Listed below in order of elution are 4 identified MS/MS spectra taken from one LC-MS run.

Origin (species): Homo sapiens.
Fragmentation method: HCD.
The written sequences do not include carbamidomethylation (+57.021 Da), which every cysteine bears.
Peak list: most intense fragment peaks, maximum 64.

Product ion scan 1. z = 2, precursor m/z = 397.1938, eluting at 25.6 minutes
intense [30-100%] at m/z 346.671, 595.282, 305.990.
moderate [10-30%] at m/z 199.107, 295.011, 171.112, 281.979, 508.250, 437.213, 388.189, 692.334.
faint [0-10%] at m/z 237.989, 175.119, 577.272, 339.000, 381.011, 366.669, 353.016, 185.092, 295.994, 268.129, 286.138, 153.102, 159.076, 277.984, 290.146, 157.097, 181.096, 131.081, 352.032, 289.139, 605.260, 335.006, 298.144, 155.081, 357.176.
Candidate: TPSAFDR (prob. 99%)
What each peak is: SA-CO internal = 131.081, PS-CO internal = 157.097, SA internal = 159.076, a2 = 171.112, y1 = 175.119, b2-H2O = 181.096, PS internal = 185.092, b2 = 199.107, b3-H2O = 268.129, b3 = 286.138, y5-H2O++ = 289.139, y2 = 290.146, y5++ = 298.144, y6++ = 346.671, b4 = 357.176, prec-H2O++ = 388.189, y3 = 437.213, y4 = 508.250, y5-H2O = 577.272, y5 = 595.282, y6 = 692.334

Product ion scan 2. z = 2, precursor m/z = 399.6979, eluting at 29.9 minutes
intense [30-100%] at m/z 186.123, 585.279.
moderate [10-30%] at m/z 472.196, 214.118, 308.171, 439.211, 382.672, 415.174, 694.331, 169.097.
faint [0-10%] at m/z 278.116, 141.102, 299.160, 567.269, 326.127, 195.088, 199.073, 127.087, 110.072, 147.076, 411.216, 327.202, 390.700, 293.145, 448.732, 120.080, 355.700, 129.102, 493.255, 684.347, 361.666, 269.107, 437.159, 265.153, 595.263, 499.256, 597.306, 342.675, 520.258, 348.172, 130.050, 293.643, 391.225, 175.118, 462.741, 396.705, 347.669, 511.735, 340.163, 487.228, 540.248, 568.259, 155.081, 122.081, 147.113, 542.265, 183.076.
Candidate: NVLGHMQ (prob. 99%)
What each peak is: H immonium = 110.072, y1-NH3 = 130.050, y1 = 147.076, a2 = 186.123, GH internal = 195.088, b2 = 214.118, HM internal = 269.107, y2 = 278.116, y5++ = 293.145, LGH internal = 308.171, GHM internal = 326.127, b3 = 327.202, y6++ = 342.675, y3 = 415.174, LGHM internal = 439.211, y4 = 472.196, y5-NH3 = 568.259, y5 = 585.279, y6 = 684.347

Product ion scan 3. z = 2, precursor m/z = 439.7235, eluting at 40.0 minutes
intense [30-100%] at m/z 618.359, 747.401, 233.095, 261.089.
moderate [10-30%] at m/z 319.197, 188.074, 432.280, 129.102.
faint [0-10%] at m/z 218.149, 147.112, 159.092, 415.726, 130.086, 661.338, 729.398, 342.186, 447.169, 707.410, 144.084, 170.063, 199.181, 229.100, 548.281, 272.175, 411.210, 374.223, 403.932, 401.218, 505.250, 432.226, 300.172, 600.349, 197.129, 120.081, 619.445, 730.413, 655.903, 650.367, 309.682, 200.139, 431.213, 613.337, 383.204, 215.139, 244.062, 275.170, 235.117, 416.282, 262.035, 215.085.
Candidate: MEWITAK (prob. 99%)
What each peak is: y1-H2O = 129.102, y1-NH3 = 130.086, y1 = 147.112, W immonium = 159.092, IT-H2O internal = 197.129, y2-H2O = 200.139, IT internal = 215.139, y2 = 218.149, a2 = 233.095, b2 = 261.089, WI-CO internal = 272.175, WI internal = 300.172, y5++ = 309.682, y3 = 319.197, WIT-H2O internal = 383.204, WIT internal = 401.218, prec-NH3++ = 431.213, y4 = 432.280, b3 = 447.169, y5-H2O = 600.349, y5 = 618.359, y6 = 747.401

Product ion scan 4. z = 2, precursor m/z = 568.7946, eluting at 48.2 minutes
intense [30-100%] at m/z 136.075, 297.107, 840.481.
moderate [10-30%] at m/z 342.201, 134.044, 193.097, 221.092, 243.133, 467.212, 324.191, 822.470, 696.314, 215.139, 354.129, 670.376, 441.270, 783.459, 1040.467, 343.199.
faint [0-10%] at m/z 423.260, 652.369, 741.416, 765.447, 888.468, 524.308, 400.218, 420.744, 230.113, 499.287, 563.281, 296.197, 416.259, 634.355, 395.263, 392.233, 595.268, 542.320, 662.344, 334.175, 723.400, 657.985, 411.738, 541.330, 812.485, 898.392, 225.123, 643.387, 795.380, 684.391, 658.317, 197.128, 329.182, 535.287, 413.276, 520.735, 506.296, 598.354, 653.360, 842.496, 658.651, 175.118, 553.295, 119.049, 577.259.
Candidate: ELVVTQLGYD (prob. 99%)
What each peak is: y1 = 134.044, Y immonium = 136.075, GY-CO internal = 193.097, a2 = 215.139, GY internal = 221.092, b2-H2O = 225.123, TQ internal = 230.113, b2 = 243.133, y2 = 297.107, b3-H2O = 324.191, VTQ internal = 329.182, LGY internal = 334.175, b3 = 342.201, TQL internal = 343.199, y3 = 354.129, TQLG internal = 400.218, a4 = 413.276, b4-H2O = 423.260, b4 = 441.270, y4 = 467.212, b5-H2O = 524.308, b5 = 542.320, y5-H2O = 577.259, y5 = 595.268, b6-H2O = 652.369, b6 = 670.376, y6 = 696.314, b7-H2O = 765.447, b7 = 783.459, y7 = 795.380, a8 = 812.485, b8-H2O = 822.470, b8 = 840.481